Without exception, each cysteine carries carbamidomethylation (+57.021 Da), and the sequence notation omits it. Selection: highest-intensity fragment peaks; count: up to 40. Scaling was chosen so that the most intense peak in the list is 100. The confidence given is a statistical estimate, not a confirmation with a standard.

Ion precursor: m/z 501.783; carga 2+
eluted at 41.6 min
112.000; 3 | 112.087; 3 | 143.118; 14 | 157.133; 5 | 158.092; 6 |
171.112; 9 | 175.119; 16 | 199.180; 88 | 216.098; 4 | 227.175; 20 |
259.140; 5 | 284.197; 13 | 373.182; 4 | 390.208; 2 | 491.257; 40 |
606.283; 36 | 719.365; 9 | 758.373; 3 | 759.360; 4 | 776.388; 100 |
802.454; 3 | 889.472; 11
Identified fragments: y1+ at 175.119, y3+ at 390.208, y4+ at 491.257, y5+ at 606.283, y6+ at 719.365, y7+ at 776.388, y8+ at 889.472, b2+ at 227.175, b3+ at 284.197, y1-NH3+ at 158.092, y2-NH3+ at 259.140, y3-NH3+ at 373.182, y7-H2O+ at 758.373, y7-NH3+ at 759.360, a2+ at 199.180, int LG-CO at 143.118, int LG at 171.112, int TN at 216.098, imm(R-NH3) at 112.087
Possible peptides:
1. LLGIDTNTR: 99%
Monoisotopic mass: 1001.5506 Da; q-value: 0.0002; Residues the ladder does not order: N7-T8

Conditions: Material from Synechococcus elongatus PCC 7942 = FACHB-805 was analysed. Conditions of this sample: strain: PCC 7942; material: isolated thylakoid membranes; genotype: wild type; medium: BG11; treatment: growth light (40 µmol photons m-2 s-1); time: 14 days. The digesting enzyme was trypsin. Spectrometer: Q Exactive.